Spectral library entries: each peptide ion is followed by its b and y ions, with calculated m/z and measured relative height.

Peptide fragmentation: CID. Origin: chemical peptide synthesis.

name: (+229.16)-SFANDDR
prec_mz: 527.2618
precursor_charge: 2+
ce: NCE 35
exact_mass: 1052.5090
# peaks
175.119: 240 (y1) / 290.146: 719 (y2) / 317.202: 30 (b1) / 405.173: 10 (y3) /
464.271: 50 (b2) / 519.216: 170 (y4) / 535.308: 40 (b3) / 590.253: 20 (y5) /
649.351: 40 (b4) / 737.321: 20 (y6) / 764.378: 999 (b5) / 879.405: 240 (b6)

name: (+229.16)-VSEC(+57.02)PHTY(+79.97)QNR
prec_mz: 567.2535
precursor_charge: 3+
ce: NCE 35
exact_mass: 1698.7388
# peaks
175.119: 60 (y1) / 209.114: 20 (y3 2+) / 289.162: 40 (y2) / 381.153: 60 (y5 2+) /
416.271: 150 (b2) / 417.220: 110 (y3) / 449.682: 340 (y6 2+) / 470.231: 440 (b6 2+) /
498.208: 909 (y7 2+) / 520.755: 320 (b7 2+) / 545.313: 490 (b3) / 578.224: 160 (y8 2+) /
642.270: 160 (b8 2+) / 660.250: 440 (y4) / 705.344: 519 (b4) / 706.299: 380 (b9 2+) /
761.298: 999 (y5) / 763.321: 430 (b10 2+) / 802.397: 40 (b5) / 898.357: 180 (y6) /
939.456: 60 (b6) / 995.409: 300 (y7)

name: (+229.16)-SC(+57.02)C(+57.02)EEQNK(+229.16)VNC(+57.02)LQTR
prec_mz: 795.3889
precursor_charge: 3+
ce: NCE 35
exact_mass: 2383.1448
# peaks
259.158: 38 (y4 2+) / 276.167: 58 (y2) / 317.202: 115 (b1) / 396.195: 38 (y6 2+) /
404.225: 96 (y3) / 477.233: 96 (b2) / 517.309: 192 (y4) / 624.358: 211 (y8 2+) /
637.264: 154 (b3) / 677.340: 211 (y5) / 681.380: 288 (y9 2+) / 745.409: 884 (y10 2+) /
747.858: 884 (b8 2+) / 766.306: 749 (b4) / 791.383: 77 (y6) / 797.392: 19 (b9 2+) /
809.930: 672 (y11 2+) / 854.413: 480 (b10 2+) / 874.452: 96 (y12 2+) / 890.451: 365 (y7) /
895.349: 577 (b5) / 934.429: 384 (b11 2+) / 954.467: 250 (y13 2+) / 990.971: 250 (b12 2+) /
1023.407: 192 (b6) / 1034.482: 538 (y14 2+) / 1055.000: 807 (b13 2+) / 1105.524: 999 (b14 2+) /
1137.450: 173 (b7) / 1247.709: 115 (y8) / 1361.752: 77 (y9) / 1489.811: 38 (y10)

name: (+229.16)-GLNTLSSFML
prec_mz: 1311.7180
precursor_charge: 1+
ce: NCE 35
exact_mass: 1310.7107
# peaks
400.276: 20 (b2) / 514.319: 70 (b3) / 615.366: 160 (b4) / 728.450: 280 (b5) /
798.407: 10 (y7) / 815.482: 260 (b6) / 902.514: 250 (b7) / 1049.583: 490 (b8) /
1180.623: 999 (b9)

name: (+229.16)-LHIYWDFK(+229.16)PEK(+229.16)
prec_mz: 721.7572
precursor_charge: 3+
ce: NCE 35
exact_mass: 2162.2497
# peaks
301.689: 40 (y3 2+) / 343.254: 110 (b1) / 376.276: 110 (y1) / 471.774: 10 (b5 2+) /
480.313: 140 (b2) / 505.318: 60 (y2) / 529.287: 30 (b6 2+) / 553.852: 999 (y5 2+) /
593.397: 140 (b3) / 602.371: 380 (y3) / 611.366: 60 (y6 2+) / 704.405: 180 (y7 2+) /
756.461: 60 (b4) / 781.450: 380 (b8 2+) / 785.937: 260 (y8 2+) / 829.977: 30 (b9 2+) /
842.479: 160 (y9 2+) / 894.498: 20 (b10 2+) / 911.009: 400 (y10 2+) / 942.540: 30 (b5) /
959.629: 30 (y4) / 1057.567: 400 (b6) / 1106.697: 20 (y5) / 1204.635: 20 (b7) /
1221.724: 20 (y6) / 1407.804: 10 (y7) / 1570.867: 10 (y8)

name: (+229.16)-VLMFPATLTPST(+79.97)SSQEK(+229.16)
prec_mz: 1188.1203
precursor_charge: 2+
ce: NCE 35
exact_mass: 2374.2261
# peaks
376.276: 999 (y1) / 442.323: 110 (b2) / 505.318: 110 (y2) / 573.363: 779 (b3) /
586.773: 210 (y8 2+) / 633.377: 30 (y3) / 637.297: 10 (y9 2+) / 720.432: 20 (b4) /
744.363: 100 (y11 2+) / 779.882: 130 (y12 2+) / 807.441: 40 (y5) / 817.484: 30 (b5) /
828.408: 80 (y13 2+) / 888.521: 480 (b6) / 901.942: 300 (y14 2+) / 967.463: 30 (y15 2+) /
988.455: 100 (y6) / 989.569: 30 (b7) / 1024.005: 70 (y16 2+) / 1075.487: 70 (y7) /
1102.653: 519 (b8) / 1172.540: 350 (y8) / 1203.701: 90 (b9) / 1273.587: 120 (y9) /
1300.754: 70 (b10) / 1558.756: 310 (y12) / 1568.800: 20 (b12) / 1802.877: 410 (y14) /
1870.922: 50 (b15) / 1999.965: 599 (b16)

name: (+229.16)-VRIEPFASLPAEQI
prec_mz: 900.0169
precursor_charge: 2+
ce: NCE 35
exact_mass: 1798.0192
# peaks
329.239: 27 (b1) / 485.340: 27 (b2) / 557.293: 465 (y5) / 565.332: 110 (b8 2+) /
598.424: 41 (b3) / 621.874: 246 (b9 2+) / 670.377: 150 (y6) / 705.919: 178 (b11 2+) /
727.466: 246 (b4) / 735.901: 27 (y13 2+) / 757.409: 27 (y7) / 770.440: 643 (b12 2+) /
828.446: 27 (y8) / 834.470: 999 (b13 2+) / 971.588: 55 (b6) / 1042.625: 150 (b7) /
1072.567: 82 (y10) / 1129.657: 137 (b8) / 1242.741: 931 (b9) / 1410.831: 55 (b11) /
1470.795: 14 (y13) / 1539.873: 82 (b12)

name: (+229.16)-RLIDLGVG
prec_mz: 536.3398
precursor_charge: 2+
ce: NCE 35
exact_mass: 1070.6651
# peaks
175.108: 20 (y2) / 345.213: 20 (y4) / 364.237: 999 (b4 2+) / 386.271: 60 (b1) /
420.779: 120 (b5 2+) / 449.290: 509 (b6 2+) / 498.824: 509 (b7 2+) / 499.355: 230 (b2) /
612.439: 30 (b3) / 727.466: 120 (b4) / 840.550: 40 (b5) / 897.572: 170 (b6)

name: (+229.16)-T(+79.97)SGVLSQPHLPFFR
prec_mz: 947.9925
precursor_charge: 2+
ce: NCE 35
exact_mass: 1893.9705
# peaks
322.187: 30 (y2) / 411.184: 140 (b1) / 457.256: 50 (y7 2+) / 498.216: 20 (b2) /
555.238: 60 (b3) / 566.309: 709 (y4) / 621.343: 40 (y10 2+) / 654.306: 150 (b4) /
670.877: 110 (y11 2+) / 679.393: 130 (y5) / 699.388: 40 (y12 2+) / 713.868: 40 (b11 2+) /
742.904: 90 (y13 2+) / 767.390: 210 (b5) / 787.402: 50 (b12 2+) / 816.452: 180 (y6) /
854.422: 999 (b6) / 860.937: 90 (b13 2+) / 913.504: 889 (y7) / 982.481: 130 (b7) /
1041.563: 120 (y8) / 1079.534: 40 (b8) / 1128.595: 200 (y9) / 1216.593: 40 (b9) /
1241.679: 240 (y10) / 1329.677: 260 (b10) / 1340.747: 30 (y11) / 1397.769: 110 (y12) /
1426.729: 10 (b11) / 1484.801: 220 (y13) / 1573.798: 20 (b12) / 1720.866: 80 (b13)

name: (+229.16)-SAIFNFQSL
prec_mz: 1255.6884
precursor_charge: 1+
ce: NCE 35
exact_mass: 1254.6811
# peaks
388.239: 120 (b2) / 501.323: 340 (b3) / 648.392: 310 (b4) / 762.435: 569 (b5) /
909.503: 679 (b6) / 939.493: 10 (y8) / 1037.562: 999 (b7) / 1124.594: 529 (b8)

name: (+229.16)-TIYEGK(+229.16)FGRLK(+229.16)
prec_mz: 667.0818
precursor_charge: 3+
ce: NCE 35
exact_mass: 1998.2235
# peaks
331.218: 100 (b1) / 351.745: 10 (y4 2+) / 376.276: 140 (y1) / 425.279: 10 (y5 2+) /
444.302: 100 (b2) / 489.360: 120 (y2) / 575.847: 40 (b6 2+) / 603.908: 50 (y6 2+) /
607.365: 90 (b3) / 632.419: 999 (y7 2+) / 645.461: 330 (y3) / 649.381: 70 (b7 2+) /
677.892: 30 (b8 2+) / 696.940: 100 (y8 2+) / 702.482: 40 (y4) / 736.408: 330 (b4) /
755.943: 220 (b9 2+) / 778.472: 400 (y9 2+) / 793.429: 10 (b5) / 812.485: 100 (b10 2+) /
835.014: 220 (y10 2+) / 849.551: 30 (y5) / 1263.830: 10 (y7) / 1392.873: 10 (y8)

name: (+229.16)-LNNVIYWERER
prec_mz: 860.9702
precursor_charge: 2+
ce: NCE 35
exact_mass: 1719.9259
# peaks
304.162: 55 (y2) / 343.254: 88 (b1) / 457.297: 66 (b2) / 460.263: 176 (y3) /
571.340: 143 (b3) / 589.305: 33 (y4) / 632.825: 22 (y9 2+) / 670.409: 165 (b4) /
689.847: 44 (y10 2+) / 709.393: 88 (b9 2+) / 773.914: 768 (b10 2+) / 775.385: 143 (y5) /
783.493: 999 (b5) / 938.448: 88 (y6) / 946.556: 165 (b6) / 1051.532: 55 (y7) /
1132.635: 110 (b7) / 1150.600: 22 (y8) / 1261.678: 307 (b8) / 1264.643: 33 (y9) /
1378.686: 44 (y10) / 1417.779: 77 (b9) / 1546.822: 307 (b10)

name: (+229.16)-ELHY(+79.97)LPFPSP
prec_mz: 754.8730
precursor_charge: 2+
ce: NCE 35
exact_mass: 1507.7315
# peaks
300.155: 350 (y3) / 359.213: 20 (b1) / 447.224: 30 (y4) / 472.297: 20 (b2) /
483.238: 60 (b5 2+) / 531.765: 140 (b6 2+) / 544.277: 240 (y5) / 575.770: 30 (y9 2+) /
605.299: 519 (b7 2+) / 609.356: 100 (b3) / 653.825: 190 (b8 2+) / 657.361: 90 (y6) /
697.341: 500 (b9 2+) / 852.385: 80 (b4) / 900.390: 70 (y7) / 965.469: 559 (b5) /
1037.449: 20 (y8) / 1062.522: 70 (b6) / 1150.533: 20 (y9) / 1209.591: 999 (b7) /
1306.643: 20 (b8)

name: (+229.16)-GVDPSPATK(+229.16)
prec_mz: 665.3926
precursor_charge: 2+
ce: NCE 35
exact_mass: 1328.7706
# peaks
287.192: 30 (b1) / 376.276: 50 (y1) / 386.260: 40 (b2) / 472.766: 10 (y7 2+) /
477.323: 30 (y2) / 501.287: 999 (b3) / 645.413: 110 (y4) / 685.372: 30 (b5) /
732.445: 20 (y5) / 829.498: 889 (y6) / 853.462: 10 (b7) / 944.525: 30 (y7) /
954.509: 10 (b8)